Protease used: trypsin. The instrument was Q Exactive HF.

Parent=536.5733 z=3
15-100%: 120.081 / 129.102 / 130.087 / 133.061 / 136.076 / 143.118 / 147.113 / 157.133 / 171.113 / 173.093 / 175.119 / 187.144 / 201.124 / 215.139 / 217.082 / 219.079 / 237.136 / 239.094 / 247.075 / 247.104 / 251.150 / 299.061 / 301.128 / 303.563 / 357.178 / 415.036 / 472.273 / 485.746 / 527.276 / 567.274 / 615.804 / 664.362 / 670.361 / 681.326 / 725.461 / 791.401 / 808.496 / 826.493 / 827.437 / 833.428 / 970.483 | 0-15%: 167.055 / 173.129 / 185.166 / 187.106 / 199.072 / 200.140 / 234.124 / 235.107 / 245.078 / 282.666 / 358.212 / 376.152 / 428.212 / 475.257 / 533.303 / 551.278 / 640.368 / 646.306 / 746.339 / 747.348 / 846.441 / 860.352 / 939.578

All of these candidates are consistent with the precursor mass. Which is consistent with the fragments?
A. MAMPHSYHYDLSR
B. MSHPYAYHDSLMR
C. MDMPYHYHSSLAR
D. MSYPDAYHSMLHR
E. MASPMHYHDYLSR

C: MDMPYHYHSSLAR.

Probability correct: 0.99
Identified fragments:
- 175.119: y_1
- 533.303: y_5
- 670.361: y_6
- 833.428: y_7
- 970.483: y_8
- 485.746: y_8++
- 567.274: y_9++
- 615.804: y_10++
- 681.326: y_11++
- 247.075: b_2
- 219.079: a_2
- 136.076: imm Y